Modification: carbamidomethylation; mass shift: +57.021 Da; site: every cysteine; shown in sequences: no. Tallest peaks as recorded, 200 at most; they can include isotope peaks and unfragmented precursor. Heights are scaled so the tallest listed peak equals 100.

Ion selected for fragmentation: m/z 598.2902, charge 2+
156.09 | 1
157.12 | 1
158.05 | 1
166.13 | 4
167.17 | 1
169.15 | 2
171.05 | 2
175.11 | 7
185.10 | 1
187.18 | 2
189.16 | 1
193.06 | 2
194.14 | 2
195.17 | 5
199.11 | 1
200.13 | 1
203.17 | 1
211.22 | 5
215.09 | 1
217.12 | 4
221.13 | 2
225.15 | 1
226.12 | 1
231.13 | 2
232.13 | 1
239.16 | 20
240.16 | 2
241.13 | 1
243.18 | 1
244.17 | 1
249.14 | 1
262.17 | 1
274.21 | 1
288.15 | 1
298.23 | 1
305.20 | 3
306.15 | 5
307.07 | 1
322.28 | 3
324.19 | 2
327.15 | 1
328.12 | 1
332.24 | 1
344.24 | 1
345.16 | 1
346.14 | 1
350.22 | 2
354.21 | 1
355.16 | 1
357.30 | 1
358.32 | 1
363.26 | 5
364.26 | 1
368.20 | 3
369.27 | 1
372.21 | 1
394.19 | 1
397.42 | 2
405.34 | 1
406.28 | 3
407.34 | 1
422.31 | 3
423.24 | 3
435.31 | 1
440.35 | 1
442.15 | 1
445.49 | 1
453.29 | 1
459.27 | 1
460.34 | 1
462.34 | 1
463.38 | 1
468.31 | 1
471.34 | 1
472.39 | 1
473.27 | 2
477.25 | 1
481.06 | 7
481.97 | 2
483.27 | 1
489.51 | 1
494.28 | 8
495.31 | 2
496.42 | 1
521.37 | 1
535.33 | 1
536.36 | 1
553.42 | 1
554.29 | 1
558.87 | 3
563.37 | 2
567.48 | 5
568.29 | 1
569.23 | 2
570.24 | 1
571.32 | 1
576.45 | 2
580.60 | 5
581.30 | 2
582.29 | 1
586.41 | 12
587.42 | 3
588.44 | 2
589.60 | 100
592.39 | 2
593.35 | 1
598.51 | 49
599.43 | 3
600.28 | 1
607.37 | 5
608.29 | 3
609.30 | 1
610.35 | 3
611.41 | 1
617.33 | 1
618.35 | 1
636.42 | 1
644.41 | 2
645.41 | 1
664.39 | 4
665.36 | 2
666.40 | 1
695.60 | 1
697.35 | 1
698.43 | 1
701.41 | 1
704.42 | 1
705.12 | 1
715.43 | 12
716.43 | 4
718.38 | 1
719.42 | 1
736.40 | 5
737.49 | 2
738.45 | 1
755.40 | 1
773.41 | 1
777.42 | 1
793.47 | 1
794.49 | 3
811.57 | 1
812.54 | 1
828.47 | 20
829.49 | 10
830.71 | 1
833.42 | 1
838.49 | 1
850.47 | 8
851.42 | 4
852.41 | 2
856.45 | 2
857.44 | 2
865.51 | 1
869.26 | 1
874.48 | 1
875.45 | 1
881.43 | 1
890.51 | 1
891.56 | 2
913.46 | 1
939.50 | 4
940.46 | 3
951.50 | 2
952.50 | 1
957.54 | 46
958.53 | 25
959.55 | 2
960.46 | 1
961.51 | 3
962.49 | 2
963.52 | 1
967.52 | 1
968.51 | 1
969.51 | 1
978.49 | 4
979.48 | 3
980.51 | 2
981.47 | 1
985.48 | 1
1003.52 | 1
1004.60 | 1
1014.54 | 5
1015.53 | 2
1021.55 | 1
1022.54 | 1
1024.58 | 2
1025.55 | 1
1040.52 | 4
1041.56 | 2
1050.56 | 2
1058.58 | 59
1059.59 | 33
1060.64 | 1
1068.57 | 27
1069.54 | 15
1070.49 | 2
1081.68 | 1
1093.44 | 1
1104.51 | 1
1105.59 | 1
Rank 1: HTEIEYTFR
ID confidence: 99%
Modifications: none; Elemental formula: C54H78N14O17; Calculated mass: 1194.5669 Da; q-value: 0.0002; Neutral mass: 1194.566 Da; Residues whose order the peaks leave open: none
Assigned peaks:
mz,ion
175.11,y1
211.22,a2
221.13,b2-H2O
239.16,b2
305.20,y2-NH3
322.28,y2
368.20,b3
369.27,b3+i
423.24,y3
569.23,y4-NH3
570.24,y4-NH3+i
586.41,y4
587.42,y4+i
589.60,p-H2O(2+)
592.39,b5-H2O
593.35,b5-H2O+i
610.35,b5
611.41,b5+i
715.43,y5
716.43,y5+i
828.47,y6
829.49,y6+i
856.45,b7-H2O
939.50,y7-H2O
957.54,y7
958.53,y7+i
1040.52,y8-H2O
1058.58,y8
1059.59,y8+i

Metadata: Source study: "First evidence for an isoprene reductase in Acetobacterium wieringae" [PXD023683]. Protease for the digest: trypsin. Setup: Orbitrap Fusion Lumos, HCD. Fragments were measured at unit resolution, so match them within 0.5 m/z.